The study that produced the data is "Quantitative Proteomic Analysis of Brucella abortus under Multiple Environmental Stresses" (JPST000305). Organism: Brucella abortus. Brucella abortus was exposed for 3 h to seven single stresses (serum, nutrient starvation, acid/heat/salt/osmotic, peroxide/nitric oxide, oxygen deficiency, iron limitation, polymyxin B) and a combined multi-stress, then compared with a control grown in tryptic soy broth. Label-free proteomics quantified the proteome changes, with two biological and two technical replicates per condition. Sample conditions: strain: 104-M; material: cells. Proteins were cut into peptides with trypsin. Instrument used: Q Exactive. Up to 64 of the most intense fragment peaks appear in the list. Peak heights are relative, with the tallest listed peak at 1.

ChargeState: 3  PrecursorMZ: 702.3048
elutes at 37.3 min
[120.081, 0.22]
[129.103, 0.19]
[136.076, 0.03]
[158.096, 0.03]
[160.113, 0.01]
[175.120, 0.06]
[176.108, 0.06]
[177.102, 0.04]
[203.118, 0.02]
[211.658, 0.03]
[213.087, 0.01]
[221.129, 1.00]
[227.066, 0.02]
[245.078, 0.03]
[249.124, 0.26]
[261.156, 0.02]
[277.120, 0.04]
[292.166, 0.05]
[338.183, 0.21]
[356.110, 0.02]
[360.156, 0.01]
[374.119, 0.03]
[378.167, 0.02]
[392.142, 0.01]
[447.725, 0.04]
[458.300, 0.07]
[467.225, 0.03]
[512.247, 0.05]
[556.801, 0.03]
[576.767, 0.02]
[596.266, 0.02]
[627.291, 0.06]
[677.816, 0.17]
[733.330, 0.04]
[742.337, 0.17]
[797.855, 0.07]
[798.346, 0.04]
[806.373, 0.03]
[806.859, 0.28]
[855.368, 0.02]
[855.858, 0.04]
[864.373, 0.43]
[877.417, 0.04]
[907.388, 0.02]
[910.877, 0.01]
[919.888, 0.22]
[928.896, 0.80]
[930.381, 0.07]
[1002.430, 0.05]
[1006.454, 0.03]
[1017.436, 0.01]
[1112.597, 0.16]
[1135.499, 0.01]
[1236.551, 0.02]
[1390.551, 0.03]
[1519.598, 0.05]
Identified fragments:
175.120 y1 +R
338.183 y2 +Y
467.225 y3 +E
596.266 y4 +E
447.725 y7 2+ +AAR
512.247 y8 2+ +E
576.767 y9 2+ +E
627.291 y10 2+ +T
677.816 y11 2+ +T
742.337 y12 2+ +E
806.859 y13 2+ +E
864.373 y14 2+ +D
928.896 y15 2+ +E
1002.430 y16 2+ +F
249.124 b2 +TF
378.167 b3 +E
806.373 y6-NH3
877.417 y7-NH3
1006.454 y8-NH3
1135.499 y9-NH3
1236.551 y10-NH3
733.330 y12-H2O 2+
797.855 y13-H2O 2+
798.346 y13-NH3 2+
855.368 y14-H2O 2+
855.858 y14-NH3 2+
919.888 y15-H2O 2+
360.156 b3-H2O
221.129 a2
227.066 int ED-H2O
245.078 int ED
277.120 int FE
356.110 int EDE-H2O
374.119 int EDE
120.081 Imm-F
136.076 Imm-Y
ID: TFEDEETTEEAAREEYR - confident, 99%
Modifications: none
Molecular formula: C87H129N23O38
Monoisotopic mass: 2103.8869 Da
Cleavages seen: 14 of 16
Protein match: Trigger factor (tig, Q57DK9)
Residues whose order the peaks leave open: A11-R13